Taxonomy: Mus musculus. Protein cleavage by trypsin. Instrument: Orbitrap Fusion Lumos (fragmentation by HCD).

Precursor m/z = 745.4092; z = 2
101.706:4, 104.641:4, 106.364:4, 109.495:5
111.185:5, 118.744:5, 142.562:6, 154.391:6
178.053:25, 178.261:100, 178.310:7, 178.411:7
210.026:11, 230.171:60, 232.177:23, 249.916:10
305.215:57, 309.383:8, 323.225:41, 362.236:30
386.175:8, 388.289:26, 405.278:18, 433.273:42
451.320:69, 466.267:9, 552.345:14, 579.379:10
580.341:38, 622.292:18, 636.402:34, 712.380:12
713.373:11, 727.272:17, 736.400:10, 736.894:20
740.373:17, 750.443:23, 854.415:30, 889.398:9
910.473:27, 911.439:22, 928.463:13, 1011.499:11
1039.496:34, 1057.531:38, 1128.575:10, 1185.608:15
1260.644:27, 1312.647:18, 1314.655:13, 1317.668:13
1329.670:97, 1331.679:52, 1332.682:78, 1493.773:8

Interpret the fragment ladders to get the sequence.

The precursor sits at m/z 745.4092 with charge 2+, so the neutral mass is 1488.804 Da.

y ions: C-terminus first, starting mass water plus a proton (19.018):
y1 451.320: +432.302 = K(+304.21)
y2 579.379: +128.059 = Q
y3 636.402: +57.023 = G
y4 750.443: +114.041 = N
y5 910.473: +160.030 = C(+57.02)
y7 1128.575: +218.102 = a gap that could be A + F
MH+ exceeds the last y ion by 361.24, corresponding to G with the terminal +304.21

In the b series, reading runs from the N-terminus and begins at a proton (1.007):
b1 362.236: +361.229 = G with the terminal +304.21
b2 433.273: +71.037 = A
b3 580.341: +147.068 = F
b4 740.373: +160.032 = C(+57.02)
b5 854.415: +114.042 = N
b6 911.439: +57.024 = G
b7 1039.496: +128.057 = Q
Gap from the last b ion to MH+ - H2O: 432.30 = K(+304.21)

Calculated mass 1488.800 Da; matched peptide (+304.21)-GAFC(+57.02)NGQK(+304.21).

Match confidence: 99%
What each peak is:
- 305.215: whole tag
- 362.236: b1
- 405.278: a2
- 433.273: b2
- 451.320: y1
- 552.345: a3
- 579.379: y2
- 580.341: b3
- 636.402: y3
- 712.380: a4
- 736.400: prec-H2O++
- 736.894: prec-NH3++
- 740.373: b4
- 750.443: y4
- 854.415: b5
- 910.473: y5
- 911.439: b6
- 1011.499: a7
- 1039.496: b7
- 1128.575: y7